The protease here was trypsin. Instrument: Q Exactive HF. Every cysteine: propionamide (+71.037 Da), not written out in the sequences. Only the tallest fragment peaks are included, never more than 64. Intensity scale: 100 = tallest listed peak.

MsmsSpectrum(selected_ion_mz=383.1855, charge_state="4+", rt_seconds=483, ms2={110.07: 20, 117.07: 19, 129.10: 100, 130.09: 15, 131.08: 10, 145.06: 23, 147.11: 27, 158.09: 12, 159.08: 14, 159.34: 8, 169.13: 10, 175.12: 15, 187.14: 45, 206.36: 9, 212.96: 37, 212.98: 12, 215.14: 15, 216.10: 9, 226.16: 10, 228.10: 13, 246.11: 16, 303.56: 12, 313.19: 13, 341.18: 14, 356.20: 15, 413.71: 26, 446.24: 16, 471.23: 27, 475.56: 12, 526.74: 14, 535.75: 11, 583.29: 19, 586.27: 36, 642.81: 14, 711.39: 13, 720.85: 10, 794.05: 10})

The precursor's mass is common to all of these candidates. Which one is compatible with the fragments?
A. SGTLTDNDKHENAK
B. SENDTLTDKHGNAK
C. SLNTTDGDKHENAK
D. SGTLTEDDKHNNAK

SGTLTEDDKHNNAK, candidate D. Matched b and y ion counts: 6 for A, 1 for B, 1 for C and 12 for D.

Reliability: 0.99
Assigned peaks: 147.11 y1, 446.24 y4, 583.29 y5, 711.39 y6, 356.20 y6++, 413.71 y7++, 471.23 y8++, 535.75 y9++, 586.27 y10++, 642.81 y11++, 145.06 b2, 246.11 b3, 129.10 y1-H2O, 130.09 y1-NH3, 526.74 y9-H2O++, 228.10 b3-H2O, 341.18 b4-H2O, 117.07 a2, 131.08 internal-GT-CO, 159.08 internal-GT, 187.14 internal-TL-CO, 215.14 internal-TL, 110.07 immonium H